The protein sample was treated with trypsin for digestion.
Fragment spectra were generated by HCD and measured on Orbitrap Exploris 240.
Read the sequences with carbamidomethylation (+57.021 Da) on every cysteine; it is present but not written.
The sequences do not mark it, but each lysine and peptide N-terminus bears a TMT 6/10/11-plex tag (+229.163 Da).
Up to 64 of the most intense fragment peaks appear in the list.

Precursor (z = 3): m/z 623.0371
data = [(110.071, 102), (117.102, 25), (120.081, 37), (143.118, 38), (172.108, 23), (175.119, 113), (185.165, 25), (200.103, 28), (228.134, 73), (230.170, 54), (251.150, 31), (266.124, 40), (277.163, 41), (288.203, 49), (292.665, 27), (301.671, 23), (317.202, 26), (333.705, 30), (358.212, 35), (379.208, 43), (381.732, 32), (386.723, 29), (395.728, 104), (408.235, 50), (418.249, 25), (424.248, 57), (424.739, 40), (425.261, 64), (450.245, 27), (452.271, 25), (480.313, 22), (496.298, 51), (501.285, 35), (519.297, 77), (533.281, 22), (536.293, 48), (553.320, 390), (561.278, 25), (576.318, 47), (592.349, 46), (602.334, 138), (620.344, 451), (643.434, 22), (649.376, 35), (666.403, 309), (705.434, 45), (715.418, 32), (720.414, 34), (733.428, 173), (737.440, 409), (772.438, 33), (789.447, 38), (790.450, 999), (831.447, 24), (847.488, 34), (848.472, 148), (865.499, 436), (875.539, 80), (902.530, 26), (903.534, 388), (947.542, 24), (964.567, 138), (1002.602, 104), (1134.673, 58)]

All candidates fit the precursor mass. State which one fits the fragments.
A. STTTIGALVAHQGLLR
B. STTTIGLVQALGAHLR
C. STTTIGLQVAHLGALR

Option B.

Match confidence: almost certain, 99%
Fragment assignments: b6 (790.450) | b4 (620.344) | y8 (865.499) | y7 (737.440) | y5 (553.320) | b7 (903.534) | y6 (666.403) | b5 (733.428) | y8-NH3 (848.472) | b4-H2O (602.334) | y9 (964.567) | y1 (175.119) | b8 (1002.602) | imm(H) (110.071) | a7 (875.539) | b3 (519.297) | VQ internal (228.134) | y3 (425.261) | y11 (1134.673) | intact tag (230.170) | y4 (496.298) | y3-NH3 (408.235) | y2 (288.203) | y5-NH3 (536.293) | a4 (592.349) | a5 (705.434) | LGAH internal (379.208) | y5^2 (277.163) | GAH internal (266.124) | y8-NH3^2 (424.739) | y6-NH3 (649.376) | b3-H2O (501.285) | y7-NH3 (720.414) | b6-H2O (772.438) | b5-H2O (715.418) | HL internal (251.150) | y6^2 (333.705) | QA internal (200.103) | b1 (317.202) | b2 (418.249) | y9-NH3 (947.542) | QA-CO internal (172.108)